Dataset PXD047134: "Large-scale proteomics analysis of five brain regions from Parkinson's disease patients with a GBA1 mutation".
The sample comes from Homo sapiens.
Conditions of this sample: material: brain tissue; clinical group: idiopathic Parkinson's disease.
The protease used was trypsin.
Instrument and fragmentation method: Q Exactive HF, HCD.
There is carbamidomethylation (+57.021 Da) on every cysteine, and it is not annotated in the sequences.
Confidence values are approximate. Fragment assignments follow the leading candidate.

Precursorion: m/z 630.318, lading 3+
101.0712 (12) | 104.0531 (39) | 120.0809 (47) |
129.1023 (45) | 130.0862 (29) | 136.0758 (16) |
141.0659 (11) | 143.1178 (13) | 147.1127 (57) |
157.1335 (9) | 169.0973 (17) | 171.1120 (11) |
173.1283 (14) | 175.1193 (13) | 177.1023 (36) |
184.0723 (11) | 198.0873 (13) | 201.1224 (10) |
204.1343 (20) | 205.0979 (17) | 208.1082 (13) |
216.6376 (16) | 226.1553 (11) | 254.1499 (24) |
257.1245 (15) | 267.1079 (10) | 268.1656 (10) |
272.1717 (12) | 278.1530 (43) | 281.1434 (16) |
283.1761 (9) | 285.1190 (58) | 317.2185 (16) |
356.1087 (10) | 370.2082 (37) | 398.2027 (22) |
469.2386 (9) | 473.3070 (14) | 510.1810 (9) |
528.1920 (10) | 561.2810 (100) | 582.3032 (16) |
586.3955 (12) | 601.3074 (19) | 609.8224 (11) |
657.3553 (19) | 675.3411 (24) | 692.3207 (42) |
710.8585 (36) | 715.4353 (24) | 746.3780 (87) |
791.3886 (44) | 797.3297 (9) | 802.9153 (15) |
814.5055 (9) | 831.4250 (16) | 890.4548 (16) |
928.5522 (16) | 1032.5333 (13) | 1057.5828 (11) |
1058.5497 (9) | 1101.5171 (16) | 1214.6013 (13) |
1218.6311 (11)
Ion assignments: 147.11: y1, 278.15: y2, 1032.53: y8, 1218.63: y10, 609.82: y10^2, 675.34: y11^2, 710.86: y12^2, 746.38: y13^2, 802.92: y14^2, 831.43: y15^2, 582.30: y16^3, 285.12: b4, 398.20: b5, 469.24: b6, 129.10: y1-18, 130.09: y1-17, 601.31: y10-17^2, 267.11: b4-18, 257.12: a4, 370.21: a5, 198.09: int. GT(-18.01)G, 254.15: int. T(-18.01)GI, 101.07: Imm-Q, 104.05: Imm-M
Top hit: SGT(-18.01)GIAAMSVMRPEQIMK [fair] / S(-18.01)GTGIAAMSVMRPEQIMK [speculative]